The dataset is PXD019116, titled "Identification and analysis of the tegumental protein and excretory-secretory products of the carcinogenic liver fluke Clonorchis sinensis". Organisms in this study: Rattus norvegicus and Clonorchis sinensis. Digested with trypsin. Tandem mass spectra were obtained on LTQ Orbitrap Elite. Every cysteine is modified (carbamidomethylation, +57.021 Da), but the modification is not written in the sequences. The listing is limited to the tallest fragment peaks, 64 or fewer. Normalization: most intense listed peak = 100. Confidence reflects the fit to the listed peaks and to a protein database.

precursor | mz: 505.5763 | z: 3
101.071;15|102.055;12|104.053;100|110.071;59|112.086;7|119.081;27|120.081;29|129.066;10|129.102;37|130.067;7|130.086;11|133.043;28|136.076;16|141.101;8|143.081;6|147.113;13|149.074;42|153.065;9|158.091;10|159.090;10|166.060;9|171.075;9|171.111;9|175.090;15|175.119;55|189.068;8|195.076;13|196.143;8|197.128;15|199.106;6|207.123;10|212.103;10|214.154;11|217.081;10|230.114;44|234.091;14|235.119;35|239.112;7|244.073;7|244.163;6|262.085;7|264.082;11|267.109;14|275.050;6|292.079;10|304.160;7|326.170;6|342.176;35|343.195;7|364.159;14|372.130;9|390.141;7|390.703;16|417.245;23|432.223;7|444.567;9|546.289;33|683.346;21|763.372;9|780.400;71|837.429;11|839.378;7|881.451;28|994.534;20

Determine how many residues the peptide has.
12 residues long.

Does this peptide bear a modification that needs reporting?
No, none to report.

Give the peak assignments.
175.12 y1 +R; 304.16 y2 +E; 417.25 y3 +I; 546.29 y4 +E; 683.35 y5 +H; 342.18 y5²⁺; 780.40 y6 +P; 390.70 y6²⁺; 881.45 y7 +T; 994.53 y8 +I; 292.08 b2 +MC; 158.09 y1-NH3; 763.37 y6-NH3; 432.22 y7-H2O²⁺; 264.08 a2; 171.11 internal-TP-CO; 199.11 internal-TP; 207.12 internal-PH-CO; 212.10 internal-TQ-H2O; 230.11 internal-TQ; 234.09 internal-CT-CO; 235.12 internal-PH; 239.11 internal-HE-CO; 244.07 internal-CT-H2O; 262.09 internal-CT; 267.11 internal-HE; 343.20 internal-TQI; 364.16 internal-PHE; 372.13 internal-CTQ-H2O; 390.14 internal-CTQ; 101.07 immonium Q; 102.06 immonium E; 104.05 immonium M; 110.07 immonium H; 112.09 immonium R-NH3; 133.04 immonium C(cam)

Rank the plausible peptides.
MCTQITPHEIER (99%)

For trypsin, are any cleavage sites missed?
It has none.

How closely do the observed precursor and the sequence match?
Referenced to the computed m/z of 505.5745, the error is +3.5 ppm.

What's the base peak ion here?
m/z 104.053: immonium M, the immonium ion of methionine.

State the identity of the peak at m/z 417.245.
At m/z 417.245 the ion is y3, which denotes the last 3 residues (IER), charge 1+.